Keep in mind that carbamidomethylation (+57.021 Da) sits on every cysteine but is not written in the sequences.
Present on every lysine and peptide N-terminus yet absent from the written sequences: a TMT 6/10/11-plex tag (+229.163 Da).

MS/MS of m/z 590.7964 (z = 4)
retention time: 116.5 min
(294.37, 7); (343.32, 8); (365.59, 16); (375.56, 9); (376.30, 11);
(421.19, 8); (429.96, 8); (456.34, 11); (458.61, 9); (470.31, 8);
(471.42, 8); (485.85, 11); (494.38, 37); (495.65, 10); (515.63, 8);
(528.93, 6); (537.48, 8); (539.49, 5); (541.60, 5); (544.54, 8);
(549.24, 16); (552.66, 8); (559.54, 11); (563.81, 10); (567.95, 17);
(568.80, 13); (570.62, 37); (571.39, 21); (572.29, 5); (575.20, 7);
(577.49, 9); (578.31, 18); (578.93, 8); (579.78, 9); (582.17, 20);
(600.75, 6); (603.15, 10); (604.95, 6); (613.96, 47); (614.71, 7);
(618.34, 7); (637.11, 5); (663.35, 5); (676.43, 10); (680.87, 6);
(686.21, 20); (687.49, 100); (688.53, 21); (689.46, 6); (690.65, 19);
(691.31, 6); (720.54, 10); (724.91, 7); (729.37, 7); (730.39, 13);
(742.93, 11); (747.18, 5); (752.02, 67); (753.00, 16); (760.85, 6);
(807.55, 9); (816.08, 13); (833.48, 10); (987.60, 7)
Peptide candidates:
1) LLNCQEFAVDLEHHSYR, probability 99%
PTMs: only the fixed ones
Molecular formula: C101[13C]4H159N28[15N]O31S
Share of listed intensity explained: 42%
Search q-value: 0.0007
Source protein: Exosome complex component 10 (EXOSC10, Q01780)
Location: 304-320
Organism: Homo sapiens
Measured neutral mass: 2359.156 Da
Residues whose order the peaks leave open: D10-R17
Explained peaks:
(294.37, 7) (?); (343.32, 8) (b1); (365.59, 16) (?); (375.56, 9) (?); (376.30, 11) (?);
(421.19, 8) (?); (429.96, 8) (?); (456.34, 11) (b2); (458.61, 9) (?); (470.31, 8) (?);
(471.42, 8) (?); (485.85, 11) (?); (494.38, 37) (b6++); (495.65, 10) (?); (515.63, 8) (?);
(528.93, 6) (y8++); (537.48, 8) (?); (539.49, 5) (?); (541.60, 5) (?); (544.54, 8) (y13+++);
(549.24, 16) (?); (552.66, 8) (?); (559.54, 11) (?); (563.81, 10) (?); (567.95, 17) (?);
(568.80, 13) (?); (570.62, 37) (b3); (571.39, 21) (?); (572.29, 5) (?); (575.20, 7) (?);
(577.49, 9) (?); (578.31, 18) (y9++); (578.93, 8) (?); (579.78, 9) (?); (582.17, 20) (?);
(600.75, 6) (?); (603.15, 10) (?); (604.95, 6) (?); (613.96, 47) (y10++); (614.71, 7) (?);
(618.34, 7) (?); (637.11, 5) (?); (663.35, 5) (?); (676.43, 10) (?); (680.87, 6) (?);
(686.21, 20) (?); (687.49, 100) (y11++); (688.53, 21) (?); (689.46, 6) (?); (690.65, 19) (?);
(691.31, 6) (?); (720.54, 10) (?); (724.91, 7) (?); (729.37, 7) (?); (730.39, 13) (b4);
(742.93, 11) (?); (747.18, 5) (?); (752.02, 67) (y12++); (753.00, 16) (?); (760.85, 6) (?);
(807.55, 9) (?); (816.08, 13) (y13++); (833.48, 10) (?); (987.60, 7) (b6)

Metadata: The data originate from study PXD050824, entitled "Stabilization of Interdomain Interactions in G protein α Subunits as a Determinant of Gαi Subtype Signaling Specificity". In terms of species, the sample is from Homo sapiens. Proteolysis: trypsin. How were the spectra acquired? On Orbitrap Fusion, using CID. Fragments were measured at unit resolution, so match them within 0.5 m/z.